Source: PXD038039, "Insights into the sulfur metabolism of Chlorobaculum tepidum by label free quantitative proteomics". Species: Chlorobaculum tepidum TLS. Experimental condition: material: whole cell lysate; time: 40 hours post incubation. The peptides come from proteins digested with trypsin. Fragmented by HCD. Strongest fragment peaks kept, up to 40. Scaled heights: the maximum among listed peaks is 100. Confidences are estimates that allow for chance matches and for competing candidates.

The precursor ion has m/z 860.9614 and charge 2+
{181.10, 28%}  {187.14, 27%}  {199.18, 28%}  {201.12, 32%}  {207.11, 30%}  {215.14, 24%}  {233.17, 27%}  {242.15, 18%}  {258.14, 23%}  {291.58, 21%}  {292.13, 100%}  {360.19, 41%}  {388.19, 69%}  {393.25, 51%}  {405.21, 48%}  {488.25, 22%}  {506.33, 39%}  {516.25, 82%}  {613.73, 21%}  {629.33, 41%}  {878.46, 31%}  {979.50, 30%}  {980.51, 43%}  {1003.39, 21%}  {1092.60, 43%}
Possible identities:
- [-18.0106]-ELYQLLTENEIFVK | leaning
Annotation: 292.13 is int. YQ | 516.25 is b4+ | 388.19 is b3+ | 393.25 is y3+ | 405.21 is int. LYQ | 1092.60 is y9+ | 360.19 is a3+ | 629.33 is b5+ | 506.33 is y4+ | 878.46 is y7+ | 979.50 is y8+ | 207.11 is b2-H2O+ | 187.14 is int. LT-CO | 215.14 is int. LT | 488.25 is a4+ | 242.15 is int. QL